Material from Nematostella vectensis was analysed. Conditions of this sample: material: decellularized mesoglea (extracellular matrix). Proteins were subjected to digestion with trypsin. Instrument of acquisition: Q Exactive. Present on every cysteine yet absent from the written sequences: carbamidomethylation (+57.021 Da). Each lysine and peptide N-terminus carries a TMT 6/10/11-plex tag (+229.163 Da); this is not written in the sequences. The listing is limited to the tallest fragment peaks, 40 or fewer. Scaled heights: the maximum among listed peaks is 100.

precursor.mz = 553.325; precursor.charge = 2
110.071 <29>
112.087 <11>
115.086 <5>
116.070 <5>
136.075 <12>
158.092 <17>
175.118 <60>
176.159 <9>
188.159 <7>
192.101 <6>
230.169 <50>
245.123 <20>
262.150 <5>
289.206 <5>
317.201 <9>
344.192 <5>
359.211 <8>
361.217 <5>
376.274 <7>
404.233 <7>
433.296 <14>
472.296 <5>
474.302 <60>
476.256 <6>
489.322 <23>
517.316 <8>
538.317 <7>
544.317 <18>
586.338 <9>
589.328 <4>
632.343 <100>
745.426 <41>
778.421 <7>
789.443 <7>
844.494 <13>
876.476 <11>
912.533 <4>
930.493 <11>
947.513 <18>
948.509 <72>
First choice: SSLDIVSR
Certainty: tentative
Alternatives: SSIDLVSR [tentative]
Mass alone cannot separate the I and L versions.
Measured neutral mass: 1104.635 Da
Annotated peaks, assuming the first: y1 = 175.118; y2 = 262.150; y3 = 361.217; y4 = 474.302; y5 = 589.328; y7 = 789.443; b1 = 317.201; b2 = 404.233; b3 = 517.316; b4 = 632.343; b5 = 745.426; b6 = 844.494; y1-NH3 = 158.092; y2-NH3 = 245.123; y3-NH3 = 344.192; a1 = 289.206; a3 = 489.322; prec-H2O^2+ = 544.317; Imm-R-NH3 = 112.087; intact tag = 230.169